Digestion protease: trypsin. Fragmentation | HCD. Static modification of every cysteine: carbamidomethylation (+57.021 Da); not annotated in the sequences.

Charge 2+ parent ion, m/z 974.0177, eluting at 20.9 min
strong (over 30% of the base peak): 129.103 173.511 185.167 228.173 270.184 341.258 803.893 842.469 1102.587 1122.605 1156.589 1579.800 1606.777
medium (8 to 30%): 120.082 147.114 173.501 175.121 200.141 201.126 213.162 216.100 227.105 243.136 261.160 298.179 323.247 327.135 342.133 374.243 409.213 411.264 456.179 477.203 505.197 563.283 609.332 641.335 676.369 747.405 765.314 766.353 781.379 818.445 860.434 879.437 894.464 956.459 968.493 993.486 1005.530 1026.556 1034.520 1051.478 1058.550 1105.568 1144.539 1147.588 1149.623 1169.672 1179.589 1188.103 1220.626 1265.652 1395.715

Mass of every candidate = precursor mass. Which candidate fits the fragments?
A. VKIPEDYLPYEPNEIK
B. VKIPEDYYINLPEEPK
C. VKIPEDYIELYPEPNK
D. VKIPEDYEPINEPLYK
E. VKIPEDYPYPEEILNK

VKIPEDYPYPEEILNK, choice E. The b and y ion matches total 8 for A, 8 for B, 9 for C, 8 for D and 13 for E.

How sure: 0.99
What each peak is: 1606.78 is y13; 228.17 is b2; 341.26 is b3; 129.10 is y1-H2O; 1102.59 is y9; 803.89 is y13^2; 842.47 is y7; 1265.65 is y10; 261.16 is y2; 342.13 is int. PED; 860.43 is y14^2; 323.25 is b3-H2O; 505.20 is int. PEDY; 1105.57 is b9; 765.31 is int. PEDYPY; 147.11 is y1; 374.24 is y3; 1005.53 is y8